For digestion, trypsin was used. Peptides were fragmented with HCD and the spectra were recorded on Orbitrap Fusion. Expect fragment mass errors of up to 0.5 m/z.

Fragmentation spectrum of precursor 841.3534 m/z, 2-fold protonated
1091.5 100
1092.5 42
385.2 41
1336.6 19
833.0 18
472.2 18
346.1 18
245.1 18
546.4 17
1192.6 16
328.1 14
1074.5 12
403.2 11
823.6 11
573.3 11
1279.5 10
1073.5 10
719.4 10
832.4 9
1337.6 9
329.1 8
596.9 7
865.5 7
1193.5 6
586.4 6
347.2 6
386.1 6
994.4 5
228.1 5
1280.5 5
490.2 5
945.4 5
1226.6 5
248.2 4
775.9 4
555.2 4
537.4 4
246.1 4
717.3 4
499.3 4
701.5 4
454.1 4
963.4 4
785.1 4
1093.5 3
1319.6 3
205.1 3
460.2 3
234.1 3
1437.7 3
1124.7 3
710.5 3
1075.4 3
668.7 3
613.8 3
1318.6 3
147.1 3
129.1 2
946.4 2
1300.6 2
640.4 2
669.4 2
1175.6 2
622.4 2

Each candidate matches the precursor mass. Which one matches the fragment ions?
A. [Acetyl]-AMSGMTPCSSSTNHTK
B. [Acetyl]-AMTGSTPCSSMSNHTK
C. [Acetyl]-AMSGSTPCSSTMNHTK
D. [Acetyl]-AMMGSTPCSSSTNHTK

B

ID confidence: firm
Marked peaks:
147.1: y1
248.2: y2
385.2: y3
499.3: y4
586.4: y5
717.3: y6
994.4: y9
1091.5: y10
546.4: y10(2+)
1192.6: y11
596.9: y11(2+)
1279.5: y12
640.4: y12(2+)
1336.6: y13
1437.7: y14
719.4: y14(2+)
245.1: b2
346.1: b3
403.2: b4
490.2: b5
129.1: y1-18
1073.5: y10-18
1074.5: y10-17
1175.6: y11-17
1318.6: y13-18
1319.6: y13-17
228.1: b2-17
328.1: b3-18
472.2: b5-18
573.3: b6-18
832.4: prec-18(2+)
1075.4: y10-17 13C
1092.5: y10 13C
1193.5: y11 13C
1337.6: y13 13C